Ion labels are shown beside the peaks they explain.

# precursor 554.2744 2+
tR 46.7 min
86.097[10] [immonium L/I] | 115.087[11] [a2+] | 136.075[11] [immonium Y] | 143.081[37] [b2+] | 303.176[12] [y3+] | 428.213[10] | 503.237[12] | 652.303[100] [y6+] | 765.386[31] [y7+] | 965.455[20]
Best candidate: AAAELGYEGAR
Confidence: 90%
PTMs: none; Molecular formula: C47H74N14O17; Calculated mass: 1106.5356 Da; Precursor mass error: -1.3 ppm; Explained intensity: 83%; Protein's organism: Chlamydomonas reinhardtii; Observed mass: 1106.534 Da

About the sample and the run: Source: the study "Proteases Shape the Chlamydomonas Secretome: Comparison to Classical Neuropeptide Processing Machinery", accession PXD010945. The sample comes from Chlamydomonas reinhardtii. Recorded for this sample: material: soluble secretome of mating gametes; extract: SDS-PAGE gel slice, tryptic digest. Proteolysis was carried out with trypsin. Measured on Orbitrap Fusion.